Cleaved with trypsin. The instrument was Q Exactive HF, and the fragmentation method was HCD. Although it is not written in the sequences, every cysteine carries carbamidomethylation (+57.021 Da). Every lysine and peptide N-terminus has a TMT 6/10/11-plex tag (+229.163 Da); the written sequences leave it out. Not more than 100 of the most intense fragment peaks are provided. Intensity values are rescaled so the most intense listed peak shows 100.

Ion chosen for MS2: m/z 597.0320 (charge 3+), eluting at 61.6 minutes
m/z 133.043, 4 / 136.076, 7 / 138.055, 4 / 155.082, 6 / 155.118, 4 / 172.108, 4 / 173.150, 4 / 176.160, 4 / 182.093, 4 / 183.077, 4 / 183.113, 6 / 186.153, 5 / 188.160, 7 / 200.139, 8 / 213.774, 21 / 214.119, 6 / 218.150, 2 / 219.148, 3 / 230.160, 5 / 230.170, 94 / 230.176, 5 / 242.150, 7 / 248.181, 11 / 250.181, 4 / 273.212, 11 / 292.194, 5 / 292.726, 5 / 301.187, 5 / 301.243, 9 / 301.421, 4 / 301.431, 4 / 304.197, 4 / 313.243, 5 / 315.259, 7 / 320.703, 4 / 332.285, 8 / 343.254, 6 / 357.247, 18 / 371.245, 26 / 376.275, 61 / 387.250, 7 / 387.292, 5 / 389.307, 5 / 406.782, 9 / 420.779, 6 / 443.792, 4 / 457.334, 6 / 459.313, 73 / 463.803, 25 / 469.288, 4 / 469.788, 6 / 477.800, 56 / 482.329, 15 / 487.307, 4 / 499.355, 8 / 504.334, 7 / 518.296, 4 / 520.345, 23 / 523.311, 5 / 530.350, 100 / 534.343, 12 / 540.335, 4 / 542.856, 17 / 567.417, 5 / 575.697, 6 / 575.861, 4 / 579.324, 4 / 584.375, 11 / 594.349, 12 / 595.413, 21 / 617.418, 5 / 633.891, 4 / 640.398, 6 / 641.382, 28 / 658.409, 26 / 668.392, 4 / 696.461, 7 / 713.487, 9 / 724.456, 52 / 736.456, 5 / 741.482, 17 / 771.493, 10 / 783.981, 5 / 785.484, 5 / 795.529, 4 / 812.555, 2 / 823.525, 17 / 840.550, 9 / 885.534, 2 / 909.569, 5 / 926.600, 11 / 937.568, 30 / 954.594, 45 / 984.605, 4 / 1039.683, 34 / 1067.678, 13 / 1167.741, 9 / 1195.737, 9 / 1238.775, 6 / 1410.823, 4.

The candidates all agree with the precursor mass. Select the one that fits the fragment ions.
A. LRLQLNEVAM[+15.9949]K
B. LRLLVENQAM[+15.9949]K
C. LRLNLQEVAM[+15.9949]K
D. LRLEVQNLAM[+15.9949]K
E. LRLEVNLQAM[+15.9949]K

E, peptide LRLEVNLQAM[+15.9949]K. A count of matched b and y ions gives 8 for A, 10 for B, 8 for C, 12 for D and 16 for E.

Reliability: 99%
Ion assignments: 230.170 [whole tag], 250.181 [b2(2+)], 315.259 [a1], 343.254 [b1], 371.245 [b4(2+)], 376.275 [y1], 420.779 [b5(2+)], 459.313 [y2-CH4SO], 469.288 [b6-NH3(2+)], 477.800 [b6(2+)], 482.329 [b2-NH3], 499.355 [b2], 523.311 [y2], 530.350 [y3-CH4SO], 534.343 [b7(2+)], 575.697 [precursor-CH4SO(3+)], 594.349 [y3], 595.413 [b3-NH3], 633.891 [b9(2+)], 658.409 [y4-CH4SO], 713.487 [a4], 724.456 [b4-NH3], 741.482 [b4], 771.493 [y5-CH4SO], 812.555 [a5], 823.525 [b5-NH3], 840.550 [b5], 885.534 [y6-CH4SO], 926.600 [a6], 937.568 [b6-NH3], 954.594 [b6], 984.605 [y7-CH4SO], 1039.683 [a7], 1067.678 [b7], 1167.741 [a8], 1195.737 [b8]